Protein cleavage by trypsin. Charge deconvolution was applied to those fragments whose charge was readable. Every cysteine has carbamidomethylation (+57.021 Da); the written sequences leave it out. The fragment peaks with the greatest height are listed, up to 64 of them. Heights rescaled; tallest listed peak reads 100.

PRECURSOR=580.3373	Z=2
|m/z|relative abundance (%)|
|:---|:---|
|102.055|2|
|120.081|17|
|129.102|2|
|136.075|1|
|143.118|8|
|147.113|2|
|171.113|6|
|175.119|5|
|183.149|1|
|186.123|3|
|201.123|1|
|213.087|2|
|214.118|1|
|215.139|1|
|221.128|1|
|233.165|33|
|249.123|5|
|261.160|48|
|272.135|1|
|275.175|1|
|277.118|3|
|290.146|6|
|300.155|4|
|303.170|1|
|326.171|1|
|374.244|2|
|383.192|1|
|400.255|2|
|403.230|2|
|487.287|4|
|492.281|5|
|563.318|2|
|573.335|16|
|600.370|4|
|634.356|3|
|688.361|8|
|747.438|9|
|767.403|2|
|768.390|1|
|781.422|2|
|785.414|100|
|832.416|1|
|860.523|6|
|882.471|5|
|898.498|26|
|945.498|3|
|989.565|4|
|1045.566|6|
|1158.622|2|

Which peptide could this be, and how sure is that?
{"GLELFLSGPVK": "very strong"}

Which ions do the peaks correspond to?
102.055 = imm E; 120.081 = imm F; 129.102 = y1-H2O; 143.118 = a2; 147.113 = y1; 171.113 = b2; 300.155 = b3; 400.255 = y4; 487.287 = y5; 600.370 = y6; 747.438 = y7; 860.523 = y8; 989.565 = y9

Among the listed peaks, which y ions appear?
y1, y4, y5, y6, y7, y8 and y9.

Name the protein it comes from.
Protein OBERON 4 (LOC104246721, A0A1U7YCN3, Nicotiana sylvestris), residues 449 to 459 (shared; other genes: 2).

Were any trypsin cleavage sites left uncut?
Missed cleavages: none.

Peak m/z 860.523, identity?
The ion y8 accounts for m/z 860.523: the last 8 residues (LFLSGPVK), charge 1+.